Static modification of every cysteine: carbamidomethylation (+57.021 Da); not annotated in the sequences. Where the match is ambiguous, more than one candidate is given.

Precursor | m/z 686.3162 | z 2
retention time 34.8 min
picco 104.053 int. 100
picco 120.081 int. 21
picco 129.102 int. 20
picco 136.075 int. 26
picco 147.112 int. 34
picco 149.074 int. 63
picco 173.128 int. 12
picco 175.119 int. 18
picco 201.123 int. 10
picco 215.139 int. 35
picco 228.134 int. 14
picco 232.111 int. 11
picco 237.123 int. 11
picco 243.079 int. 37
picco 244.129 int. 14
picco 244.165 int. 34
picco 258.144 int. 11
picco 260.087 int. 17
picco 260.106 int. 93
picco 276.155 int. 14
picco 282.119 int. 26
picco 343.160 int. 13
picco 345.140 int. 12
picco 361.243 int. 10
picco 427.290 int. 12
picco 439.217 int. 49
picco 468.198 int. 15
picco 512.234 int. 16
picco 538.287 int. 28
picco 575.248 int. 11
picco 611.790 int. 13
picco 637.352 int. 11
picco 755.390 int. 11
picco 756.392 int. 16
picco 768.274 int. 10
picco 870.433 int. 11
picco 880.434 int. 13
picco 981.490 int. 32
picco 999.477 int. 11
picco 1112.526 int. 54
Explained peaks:
Imm-M	104.05
y1-H2O	129.10
Imm-Y	136.08
y1	147.11
a2	232.11
b2-NH3	243.08
y2-H2O	258.14
b2	260.11
y2	276.16
internal NEV	343.16
internal TNE	345.14
y3	439.22
y4	538.29
y10-H2O(2+)	611.79
y5	637.35
y7	880.43
y8	981.49
y9	1112.53
Candidate: MQMTNEVVYEK, probability 99%
Chemical formula: C58H94N14O20S2 | Calculated mass: 1370.6210 Da | Precursor error: -2.3 ppm | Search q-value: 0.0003 | From protein: U5 small nuclear ribonucleoprotein 200 kDa helicase (LOC116302199, A0A6P8IKU8) | Precursor neutral mass: 1370.618 Da | Order not fixed by the main ion series: M1-Q2, N5-E6

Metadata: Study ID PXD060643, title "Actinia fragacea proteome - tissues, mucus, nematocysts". Taxonomy: Actinia fragacea. Sample conditions: material: nematocysts; extract: SDT buffer protein extract, trypsin digest. Proteolysis was carried out with trypsin. Tandem mass spectra were obtained on Q Exactive HF.